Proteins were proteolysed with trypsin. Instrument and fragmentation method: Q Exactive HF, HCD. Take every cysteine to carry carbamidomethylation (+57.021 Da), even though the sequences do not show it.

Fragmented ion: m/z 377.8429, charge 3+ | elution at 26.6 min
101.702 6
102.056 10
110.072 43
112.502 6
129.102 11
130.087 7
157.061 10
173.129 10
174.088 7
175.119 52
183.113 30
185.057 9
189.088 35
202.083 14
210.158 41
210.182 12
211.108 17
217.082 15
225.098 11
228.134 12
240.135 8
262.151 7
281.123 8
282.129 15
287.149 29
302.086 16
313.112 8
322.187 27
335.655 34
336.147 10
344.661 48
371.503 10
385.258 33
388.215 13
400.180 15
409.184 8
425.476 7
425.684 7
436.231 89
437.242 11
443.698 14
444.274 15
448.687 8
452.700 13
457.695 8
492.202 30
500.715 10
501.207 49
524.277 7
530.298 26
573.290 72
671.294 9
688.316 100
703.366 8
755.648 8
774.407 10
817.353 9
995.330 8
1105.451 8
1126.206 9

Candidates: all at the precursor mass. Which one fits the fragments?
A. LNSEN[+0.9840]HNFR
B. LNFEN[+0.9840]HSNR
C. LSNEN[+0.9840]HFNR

A
Per candidate, the matched b and y ions number 11 for A, 3 for B and 8 for C.

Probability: 0.99
Interpreted peaks: 175.119 y1 +R; 322.187 y2 +F; 436.231 y3 +N; 573.290 y4 +H; 287.149 y4++; 688.316 y5 +N[+0.9840]; 344.661 y5++; 817.353 y6 +E; 409.184 y6++; 452.700 y7++ +S; 228.134 b2 +LN; 671.294 y5-NH3; 336.147 y5-NH3++; 400.180 y6-H2O++; 443.698 y7-H2O++; 500.715 y8-H2O++; 501.207 y8-NH3++; 211.108 b2-NH3; 174.088 int NS-CO; 189.088 int SE-CO; 202.083 int NS; 217.082 int SE; 102.056 imm(E); 110.072 imm(H)